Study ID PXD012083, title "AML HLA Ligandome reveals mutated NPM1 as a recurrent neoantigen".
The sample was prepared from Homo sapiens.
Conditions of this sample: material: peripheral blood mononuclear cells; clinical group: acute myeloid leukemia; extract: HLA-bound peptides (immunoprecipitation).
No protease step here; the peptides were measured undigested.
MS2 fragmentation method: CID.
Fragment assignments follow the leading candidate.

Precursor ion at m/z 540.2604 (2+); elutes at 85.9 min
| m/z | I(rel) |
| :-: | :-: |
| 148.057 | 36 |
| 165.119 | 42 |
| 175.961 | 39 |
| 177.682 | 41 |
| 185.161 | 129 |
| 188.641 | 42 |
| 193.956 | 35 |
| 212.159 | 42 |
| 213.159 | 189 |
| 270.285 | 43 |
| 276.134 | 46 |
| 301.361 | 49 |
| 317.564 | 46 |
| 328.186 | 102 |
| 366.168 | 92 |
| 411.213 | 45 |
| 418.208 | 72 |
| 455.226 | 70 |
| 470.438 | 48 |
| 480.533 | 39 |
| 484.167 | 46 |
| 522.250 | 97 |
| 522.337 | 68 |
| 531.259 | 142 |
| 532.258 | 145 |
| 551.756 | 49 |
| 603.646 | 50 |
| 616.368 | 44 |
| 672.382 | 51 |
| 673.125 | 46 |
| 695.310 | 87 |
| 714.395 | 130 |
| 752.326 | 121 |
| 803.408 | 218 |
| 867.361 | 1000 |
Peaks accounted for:
418.21 → y3 +VHY
695.31 → y5 +YN
867.36 → y7 +DG
213.16 → b2 +LV
328.19 → b3 +D
531.26 → p-H2O 2+
Top hit: LVDGYNVHY [99%]
Mods: none
Mass error: -2.0 ppm
Matched intensity: 45%
Source protein: Mitochondrial disaggregase (CLPB, Q9H078)
Observed mass: 1078.506 Da
Order not shown by the fragments: L1-V2, Y5-N6, V7-Y9